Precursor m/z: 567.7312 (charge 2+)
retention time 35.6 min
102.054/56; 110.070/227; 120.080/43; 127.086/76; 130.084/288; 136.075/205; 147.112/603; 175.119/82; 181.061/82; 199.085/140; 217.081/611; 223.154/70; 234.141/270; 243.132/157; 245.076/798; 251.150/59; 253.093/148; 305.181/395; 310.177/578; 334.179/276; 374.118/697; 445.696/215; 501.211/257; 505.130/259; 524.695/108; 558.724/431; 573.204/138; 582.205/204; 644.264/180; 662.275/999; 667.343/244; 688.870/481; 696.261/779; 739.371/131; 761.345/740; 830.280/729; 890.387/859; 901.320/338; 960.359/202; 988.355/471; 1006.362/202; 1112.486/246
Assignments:
m/z 102.05: immonium E
m/z 130.08: y1-NH3
m/z 136.08: immonium Y
m/z 147.11: y1
m/z 217.08: a2
m/z 234.14: y2
m/z 245.08: b2
m/z 305.18: y3
m/z 374.12: b3
m/z 445.70: y8^2+
m/z 501.21: y9-H2O^2+
m/z 558.72: p-H2O^2+
m/z 644.26: y6-H2O
m/z 662.28: y6
m/z 761.35: y7
m/z 830.28: b7
m/z 890.39: y8
m/z 901.32: b8
m/z 960.36: a9
m/z 988.36: b9
Candidate: DEEVGYDASK with a sodium ion in place of a proton (+21.982 Da) (unlocalised)
How sure: 0.90
Observed mass: 1133.448 Da

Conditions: The sample was taken from Paramecium triaurelia. Sample conditions: strain: 51; material: whole cells; time: about 1.5 h before onset of autogamy; extract: anti-FLAG immunoprecipitation. Protease: trypsin. Source instrument: LTQ Orbitrap Elite.